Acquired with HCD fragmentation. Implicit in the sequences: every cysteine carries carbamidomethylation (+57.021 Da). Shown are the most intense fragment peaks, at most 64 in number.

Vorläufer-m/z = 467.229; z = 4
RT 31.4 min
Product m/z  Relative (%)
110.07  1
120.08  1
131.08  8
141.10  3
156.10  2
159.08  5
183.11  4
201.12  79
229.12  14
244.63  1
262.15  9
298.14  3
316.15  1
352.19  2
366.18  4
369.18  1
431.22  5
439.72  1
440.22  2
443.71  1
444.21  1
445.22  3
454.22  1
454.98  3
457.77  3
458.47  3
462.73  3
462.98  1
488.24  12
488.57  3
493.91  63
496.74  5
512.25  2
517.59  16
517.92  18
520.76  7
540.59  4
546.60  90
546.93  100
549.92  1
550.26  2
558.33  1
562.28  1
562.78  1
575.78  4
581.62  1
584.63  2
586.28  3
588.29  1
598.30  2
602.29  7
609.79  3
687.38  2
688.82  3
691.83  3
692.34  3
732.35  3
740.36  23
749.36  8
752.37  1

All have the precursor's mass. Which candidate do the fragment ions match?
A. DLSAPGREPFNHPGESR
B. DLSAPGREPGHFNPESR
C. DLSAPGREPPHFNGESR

Candidate B. The b and y ions that match come to 9 for A, 13 for B and 9 for C.

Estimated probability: 99%
Peak identities: y15+++ isotope 546.93 | y15+++ 546.60 | a2+ 201.12 | y13+++ 493.91 | y13++ 740.36 | y14+++ isotope 517.92 | y14+++ 517.59 | b2+ 229.12 | y4+ 488.24 | y2+ 262.15 | SA-CO internal 131.08 | y6+ 749.36 | y5+ 602.29 | SA internal 159.08 | y12++ isotope 692.34 | precursor-H2O++++ 462.73 | b3-H2O+ 298.14 | y12++ 691.83 | b11-H2O++ 550.26 | precursor-H2O++++ isotope 462.98 | y4++ 244.63 | y7++ isotope 444.21 | b3+ 316.15 | y7++ 443.71 | immonium F 120.08 | b4-H2O+ 369.18 | immonium H 110.07